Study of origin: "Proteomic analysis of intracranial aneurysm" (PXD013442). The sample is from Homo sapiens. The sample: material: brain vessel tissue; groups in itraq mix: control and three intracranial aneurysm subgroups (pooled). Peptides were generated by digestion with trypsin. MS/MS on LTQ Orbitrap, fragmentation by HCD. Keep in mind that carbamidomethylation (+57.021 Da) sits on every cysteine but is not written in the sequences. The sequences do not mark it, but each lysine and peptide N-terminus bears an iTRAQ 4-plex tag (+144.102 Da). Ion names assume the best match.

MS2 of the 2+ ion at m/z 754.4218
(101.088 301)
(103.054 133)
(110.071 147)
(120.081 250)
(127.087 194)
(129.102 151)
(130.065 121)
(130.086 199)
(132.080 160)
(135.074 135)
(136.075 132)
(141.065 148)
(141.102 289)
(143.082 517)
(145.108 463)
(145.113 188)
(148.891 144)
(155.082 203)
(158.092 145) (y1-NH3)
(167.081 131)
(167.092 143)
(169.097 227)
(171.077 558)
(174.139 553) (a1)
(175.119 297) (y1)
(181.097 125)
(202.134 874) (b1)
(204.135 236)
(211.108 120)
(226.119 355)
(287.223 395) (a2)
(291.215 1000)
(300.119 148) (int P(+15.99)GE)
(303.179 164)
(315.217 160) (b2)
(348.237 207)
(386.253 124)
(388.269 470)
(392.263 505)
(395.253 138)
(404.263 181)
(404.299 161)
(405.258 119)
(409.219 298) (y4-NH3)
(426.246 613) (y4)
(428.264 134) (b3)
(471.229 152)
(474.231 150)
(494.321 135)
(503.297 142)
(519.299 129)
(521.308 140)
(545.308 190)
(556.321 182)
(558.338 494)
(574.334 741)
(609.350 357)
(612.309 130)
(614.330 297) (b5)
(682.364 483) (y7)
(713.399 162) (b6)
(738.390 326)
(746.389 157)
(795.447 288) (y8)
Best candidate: GLP(+15.99)GEVLGAQPGPR
Chance of being right: 0.90
Molecular formula: C63[13C]3H110N19[15N]O20
Calculated mass: 1506.8276 Da
Error: +0.9 ppm
Explained intensity: 28%
Backbone bonds with an ion: 8 of 13
Neutral mass: 1506.829 Da